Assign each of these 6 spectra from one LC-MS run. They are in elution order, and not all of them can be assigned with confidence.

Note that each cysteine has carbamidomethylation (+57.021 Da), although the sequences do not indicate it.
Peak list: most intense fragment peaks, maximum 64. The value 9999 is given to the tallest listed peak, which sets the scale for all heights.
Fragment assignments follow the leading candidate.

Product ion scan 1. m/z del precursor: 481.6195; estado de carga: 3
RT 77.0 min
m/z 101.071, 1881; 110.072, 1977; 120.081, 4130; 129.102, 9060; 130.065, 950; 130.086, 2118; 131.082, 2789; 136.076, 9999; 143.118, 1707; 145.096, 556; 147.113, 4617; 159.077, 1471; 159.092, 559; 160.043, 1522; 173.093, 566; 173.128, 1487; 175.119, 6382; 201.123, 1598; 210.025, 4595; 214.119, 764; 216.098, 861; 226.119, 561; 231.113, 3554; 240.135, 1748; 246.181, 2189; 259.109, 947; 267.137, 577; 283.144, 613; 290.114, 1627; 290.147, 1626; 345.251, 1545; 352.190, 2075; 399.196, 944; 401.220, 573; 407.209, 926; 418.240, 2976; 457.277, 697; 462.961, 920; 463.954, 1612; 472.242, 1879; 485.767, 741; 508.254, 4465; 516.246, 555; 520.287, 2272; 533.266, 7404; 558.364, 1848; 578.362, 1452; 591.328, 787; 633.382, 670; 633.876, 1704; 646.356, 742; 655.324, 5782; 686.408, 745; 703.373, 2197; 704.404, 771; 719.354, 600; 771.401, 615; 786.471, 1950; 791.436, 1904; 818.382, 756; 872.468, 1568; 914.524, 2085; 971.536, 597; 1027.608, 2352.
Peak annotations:
- 147.113: y1
- 246.181: y2
- 345.251: y3
- 173.128: y3²⁺
- 558.364: y5
- 786.471: y7
- 914.524: y8
- 1027.608: y9
- 578.362: y10²⁺
- 159.077: b2
- 771.401: b7
- 129.102: y1-H2O
- 130.086: y1-NH3
- 633.382: y11-H2O²⁺
- 633.876: y11-NH3²⁺
- 131.082: a2
- 457.277: int. SQKI
- 101.071: imm Q
Possible identities: {"ASQKIQDLNVVVK isolated at M+1": "almost certain, 99%"}
Bonds covered: 10 of 12
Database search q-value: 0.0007
Observed mass: 1441.837 Da (M+1 peak)

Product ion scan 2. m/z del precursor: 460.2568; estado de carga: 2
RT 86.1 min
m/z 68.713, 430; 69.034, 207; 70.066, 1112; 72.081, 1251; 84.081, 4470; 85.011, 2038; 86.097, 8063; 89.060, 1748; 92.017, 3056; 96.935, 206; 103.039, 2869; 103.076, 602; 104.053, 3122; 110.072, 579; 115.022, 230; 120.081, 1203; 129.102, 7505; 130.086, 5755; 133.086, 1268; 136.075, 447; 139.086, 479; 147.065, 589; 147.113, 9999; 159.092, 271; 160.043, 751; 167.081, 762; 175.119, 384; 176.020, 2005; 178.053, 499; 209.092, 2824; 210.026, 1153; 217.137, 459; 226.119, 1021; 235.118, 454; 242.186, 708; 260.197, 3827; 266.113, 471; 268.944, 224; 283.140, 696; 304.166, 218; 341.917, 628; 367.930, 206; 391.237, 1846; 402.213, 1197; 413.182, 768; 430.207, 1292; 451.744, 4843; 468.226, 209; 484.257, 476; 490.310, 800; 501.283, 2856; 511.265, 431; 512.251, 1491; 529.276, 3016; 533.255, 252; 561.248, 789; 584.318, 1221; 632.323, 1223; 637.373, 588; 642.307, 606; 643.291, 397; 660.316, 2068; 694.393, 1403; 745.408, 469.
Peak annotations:
- 147.113: y1
- 260.197: y2
- 391.237: y3
- 490.310: y4
- 637.373: y5
- 694.393: y6
- 226.119: b2
- 283.140: b3
- 430.207: b4
- 529.276: b5
- 660.316: b6
- 129.102: y1-H2O
- 130.086: y1-NH3
- 242.186: y2-H2O
- 209.092: b2-NH3
- 266.113: b3-NH3
- 413.182: b4-NH3
- 511.265: b5-H2O
- 512.251: b5-NH3
- 642.307: b6-H2O
- 643.291: b6-NH3
- 402.213: a4
- 501.283: a5
- 632.323: a6
- 451.744: precursor-NH3²⁺
- 304.166: int. GFV
- 72.081: imm V
- 84.081: imm K-NH3
- 86.097: imm L/I
- 104.053: imm M
- 120.081: imm F
Possible identities: {"KN[Ammonia-loss]GFVMLK": "more likely than not, 75%", "something unlisted": "less likely, 25%"}
Observed mass: 918.499 Da

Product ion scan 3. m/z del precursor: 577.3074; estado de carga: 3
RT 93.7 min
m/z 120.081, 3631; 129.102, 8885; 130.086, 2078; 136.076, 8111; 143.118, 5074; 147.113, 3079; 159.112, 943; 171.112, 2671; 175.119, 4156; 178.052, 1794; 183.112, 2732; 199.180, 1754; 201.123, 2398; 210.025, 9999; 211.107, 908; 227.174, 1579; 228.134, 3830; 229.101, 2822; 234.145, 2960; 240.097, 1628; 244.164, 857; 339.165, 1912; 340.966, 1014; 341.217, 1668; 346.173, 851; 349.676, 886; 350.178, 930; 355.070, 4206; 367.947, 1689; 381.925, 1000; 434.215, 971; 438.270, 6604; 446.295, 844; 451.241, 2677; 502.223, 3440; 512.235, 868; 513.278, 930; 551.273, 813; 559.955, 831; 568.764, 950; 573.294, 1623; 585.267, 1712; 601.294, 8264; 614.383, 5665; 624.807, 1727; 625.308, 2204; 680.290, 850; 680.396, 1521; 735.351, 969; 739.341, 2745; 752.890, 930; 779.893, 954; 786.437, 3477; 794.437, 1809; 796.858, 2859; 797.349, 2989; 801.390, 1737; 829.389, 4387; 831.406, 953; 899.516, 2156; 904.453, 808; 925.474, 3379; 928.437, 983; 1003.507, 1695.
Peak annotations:
- 147.113: y1
- 614.383: y5
- 786.437: y7
- 899.516: y8
- 502.223: b4
- 601.294: b5
- 349.676: b6²⁺
- 829.389: b7
- 129.102: y1-H2O
- 130.086: y1-NH3
- 573.294: a5
- 801.390: a7
- 350.178: b6²⁺ isotope
Possible identities: {"TRDEVPMLGDPELKK isolated at M+2": "almost certain, 99%"}
Bonds covered: 7 of 14
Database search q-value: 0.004
Observed mass: 1728.900 Da (M+2 peak)

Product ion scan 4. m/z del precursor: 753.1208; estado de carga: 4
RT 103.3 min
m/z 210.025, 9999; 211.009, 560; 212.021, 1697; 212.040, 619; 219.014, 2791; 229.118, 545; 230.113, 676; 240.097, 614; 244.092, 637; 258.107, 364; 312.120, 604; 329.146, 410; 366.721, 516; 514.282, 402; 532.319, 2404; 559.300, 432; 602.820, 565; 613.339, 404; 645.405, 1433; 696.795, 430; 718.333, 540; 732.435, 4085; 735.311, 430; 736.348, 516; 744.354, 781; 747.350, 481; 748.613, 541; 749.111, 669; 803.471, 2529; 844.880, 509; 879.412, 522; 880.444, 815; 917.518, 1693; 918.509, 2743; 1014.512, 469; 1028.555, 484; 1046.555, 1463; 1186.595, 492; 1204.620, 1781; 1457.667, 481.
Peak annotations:
- 532.319: y5
- 645.405: y6
- 732.435: y7
- 366.721: y7²⁺
- 803.471: y8
- 918.509: y9
- 1046.555: y10
- 559.300: y11²⁺
- 1204.620: y12
- 602.820: y12²⁺
- 329.146: b3
- 1028.555: y10-H2O
- 312.120: b3-NH3
- 844.880: b15-H2O²⁺
- 748.613: precursor-H2O⁴⁺
- 229.118: int. EV
- 230.113: int. SAA
- 240.097: int. EQ-H2O
- 244.092: int. NE
- 258.107: int. EQ
Possible identities: {"QAEQELADAHEQLNEVSAQN[Deamidated]ASISAAKR": "more likely than not, 70%", "QAEQELADAHEQLNEVSAQ[Deamidated]NASISAAKR": "less likely, 20%"}
Observed mass: 3008.454 Da

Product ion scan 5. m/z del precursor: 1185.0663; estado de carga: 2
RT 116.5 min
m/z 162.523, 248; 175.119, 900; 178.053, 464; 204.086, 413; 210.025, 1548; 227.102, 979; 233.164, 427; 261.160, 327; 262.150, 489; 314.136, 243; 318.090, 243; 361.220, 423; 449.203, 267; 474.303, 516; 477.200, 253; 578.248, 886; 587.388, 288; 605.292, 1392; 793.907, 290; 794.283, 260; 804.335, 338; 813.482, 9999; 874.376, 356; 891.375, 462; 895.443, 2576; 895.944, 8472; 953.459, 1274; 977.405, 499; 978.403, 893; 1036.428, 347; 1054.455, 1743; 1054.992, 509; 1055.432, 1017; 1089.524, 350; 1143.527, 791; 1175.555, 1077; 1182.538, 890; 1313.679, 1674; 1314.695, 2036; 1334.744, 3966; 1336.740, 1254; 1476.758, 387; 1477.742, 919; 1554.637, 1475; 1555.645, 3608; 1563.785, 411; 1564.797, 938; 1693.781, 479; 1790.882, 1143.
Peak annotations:
- 175.119: y1
- 262.150: y2
- 361.220: y3
- 474.303: y4
- 587.388: y5
- 813.482: y7
- 1313.679: y11
- 1476.758: y12
- 1563.785: y13
- 895.443: y15²⁺
- 261.160: b2
- 578.248: b5
- 804.335: b7
- 891.375: b8
- 1182.538: b10
- 1554.637: b13
- 1036.428: b9-H2O
- 233.164: a2
- 1175.555: precursor-NH3²⁺
- 227.102: int. PE
- 314.136: int. PES
- 477.200: int. PESY
- 605.292: int. PESYK
- 895.944: y15²⁺ isotope
- 1555.645: b13 isotope
- 1564.797: y13 isotope
Possible identities: {"FLSDDPESYKPCDPEIIVSR isolated at M+2": "almost certain, 99%"}
Bonds covered: 12 of 19
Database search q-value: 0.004
Observed mass: 2368.118 Da (M+2 peak)

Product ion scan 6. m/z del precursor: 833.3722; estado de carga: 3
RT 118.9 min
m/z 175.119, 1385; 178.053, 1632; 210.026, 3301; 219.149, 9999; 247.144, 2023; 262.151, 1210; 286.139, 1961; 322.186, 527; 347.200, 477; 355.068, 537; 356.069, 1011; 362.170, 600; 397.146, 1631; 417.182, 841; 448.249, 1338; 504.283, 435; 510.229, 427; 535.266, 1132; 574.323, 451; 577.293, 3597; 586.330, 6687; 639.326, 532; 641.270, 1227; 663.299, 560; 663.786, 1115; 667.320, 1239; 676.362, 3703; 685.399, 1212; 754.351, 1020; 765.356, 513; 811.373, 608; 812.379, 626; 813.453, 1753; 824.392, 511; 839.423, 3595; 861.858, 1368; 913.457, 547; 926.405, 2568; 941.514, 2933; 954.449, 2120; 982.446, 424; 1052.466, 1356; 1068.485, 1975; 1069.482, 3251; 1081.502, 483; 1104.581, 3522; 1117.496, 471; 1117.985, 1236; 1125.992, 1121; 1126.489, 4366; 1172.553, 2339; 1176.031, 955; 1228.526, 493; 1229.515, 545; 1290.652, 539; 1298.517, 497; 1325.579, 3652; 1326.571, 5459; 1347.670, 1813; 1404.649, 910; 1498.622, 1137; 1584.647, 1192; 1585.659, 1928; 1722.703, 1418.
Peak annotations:
- 175.119: y1
- 347.200: y3
- 448.249: y4
- 577.293: y5
- 676.362: y6
- 839.423: y7
- 954.449: y8
- 1069.482: y9
- 1229.515: y10
- 1326.571: y11
- 663.786: y11²⁺
- 1498.622: y13
- 1585.659: y14
- 1722.703: y15
- 861.858: y15²⁺
- 1126.489: y20²⁺
- 1176.031: y21²⁺
- 247.144: b2
- 362.170: b3
- 913.457: b8
- 1172.553: b11
- 1052.466: y9-NH3
- 1117.496: y20-H2O²⁺
- 1117.985: y20-NH3²⁺
- 219.149: a2
- 286.139: int. DGL
- 397.146: int. HSGD
- 417.182: int. DGLM
Possible identities: {"FVDGLMIHSGDPCN[Deamidated]DYVETATR": "almost certain, 98%"}
Bonds covered: 16 of 21
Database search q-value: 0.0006
Observed mass: 2497.095 Da

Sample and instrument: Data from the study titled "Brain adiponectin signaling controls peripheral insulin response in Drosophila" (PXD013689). Species: Drosophila melanogaster. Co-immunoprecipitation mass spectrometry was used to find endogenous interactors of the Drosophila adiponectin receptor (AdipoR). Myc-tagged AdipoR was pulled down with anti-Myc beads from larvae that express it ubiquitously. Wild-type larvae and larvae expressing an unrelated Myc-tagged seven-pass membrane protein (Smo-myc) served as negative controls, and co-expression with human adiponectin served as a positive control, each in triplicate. Conditions of this sample: material: whole larvae lysate; extract: anti-Myc immunoprecipitation. Proteins were subjected to digestion with trypsin. For these measurements the instrument was Q Exactive.